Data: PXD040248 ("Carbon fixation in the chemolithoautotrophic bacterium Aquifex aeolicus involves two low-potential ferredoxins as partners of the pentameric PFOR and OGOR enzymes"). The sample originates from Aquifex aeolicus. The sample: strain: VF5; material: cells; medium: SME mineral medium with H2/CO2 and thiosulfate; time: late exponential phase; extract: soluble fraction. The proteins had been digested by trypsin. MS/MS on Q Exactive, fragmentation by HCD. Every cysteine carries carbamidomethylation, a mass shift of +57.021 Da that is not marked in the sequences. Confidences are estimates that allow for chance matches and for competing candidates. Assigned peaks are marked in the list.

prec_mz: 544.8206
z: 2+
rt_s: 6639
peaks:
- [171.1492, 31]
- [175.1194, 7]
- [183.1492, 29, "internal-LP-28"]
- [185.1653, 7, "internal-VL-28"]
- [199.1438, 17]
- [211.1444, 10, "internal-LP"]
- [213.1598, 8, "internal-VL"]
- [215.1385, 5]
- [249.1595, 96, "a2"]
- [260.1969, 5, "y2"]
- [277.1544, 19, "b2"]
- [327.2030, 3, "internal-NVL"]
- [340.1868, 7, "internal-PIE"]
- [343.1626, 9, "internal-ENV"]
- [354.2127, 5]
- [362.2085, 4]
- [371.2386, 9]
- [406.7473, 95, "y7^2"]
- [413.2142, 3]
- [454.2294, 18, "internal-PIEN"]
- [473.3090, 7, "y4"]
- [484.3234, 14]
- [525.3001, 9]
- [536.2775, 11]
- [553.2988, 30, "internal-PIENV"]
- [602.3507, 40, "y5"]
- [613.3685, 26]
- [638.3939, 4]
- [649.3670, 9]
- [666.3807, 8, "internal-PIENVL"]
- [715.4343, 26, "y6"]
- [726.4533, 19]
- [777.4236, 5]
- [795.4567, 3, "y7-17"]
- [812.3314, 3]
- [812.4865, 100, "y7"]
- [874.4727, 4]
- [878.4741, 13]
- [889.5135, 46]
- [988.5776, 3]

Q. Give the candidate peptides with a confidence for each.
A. {"YLPIENVLK": "99%"}
Probable second peptide in the scan: VVYLELPVR [z=2] - y1 175.1194, b2 199.1438, b3 362.2085, y3 371.2386, y4 484.3234, y5 613.3685, y6 726.4533, y7 889.5135, y8 988.5776